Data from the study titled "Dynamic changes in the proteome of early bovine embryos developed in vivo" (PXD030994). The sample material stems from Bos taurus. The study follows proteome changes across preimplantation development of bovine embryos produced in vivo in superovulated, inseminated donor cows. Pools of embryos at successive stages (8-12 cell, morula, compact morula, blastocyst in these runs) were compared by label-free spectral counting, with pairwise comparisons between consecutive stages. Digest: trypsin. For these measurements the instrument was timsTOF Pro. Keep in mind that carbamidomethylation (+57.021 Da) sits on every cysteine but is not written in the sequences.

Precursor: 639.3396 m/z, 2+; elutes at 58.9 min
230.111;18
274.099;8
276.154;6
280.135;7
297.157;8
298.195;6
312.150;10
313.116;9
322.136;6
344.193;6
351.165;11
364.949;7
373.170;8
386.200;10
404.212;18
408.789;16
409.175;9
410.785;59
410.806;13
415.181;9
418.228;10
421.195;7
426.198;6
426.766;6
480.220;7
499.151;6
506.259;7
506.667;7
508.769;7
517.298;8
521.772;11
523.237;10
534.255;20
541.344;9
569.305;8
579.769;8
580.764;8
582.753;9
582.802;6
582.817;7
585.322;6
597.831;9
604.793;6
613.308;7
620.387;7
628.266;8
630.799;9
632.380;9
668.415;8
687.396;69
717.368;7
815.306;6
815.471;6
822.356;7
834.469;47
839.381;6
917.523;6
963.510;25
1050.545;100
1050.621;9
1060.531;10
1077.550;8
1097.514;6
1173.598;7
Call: NLSEFGLIQEK (prob. 99%)
Modified residues: none
Chemical formula: C57H92N14O19
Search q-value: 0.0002
Taxon: Bos taurus
Measured neutral mass: 1276.665 Da
Order not fixed by the main ion series: N1-L2, G6-L7, E10-K11
Fragment ions: {"276.154": "y2", "297.157": "b3-H2O", "386.200": "y3-H2O", "404.212": "y3", "426.198": "b4-H2O", "517.298": "y4", "687.396": "y6", "834.469": "y7", "963.510": "y8", "1050.545": "y9"}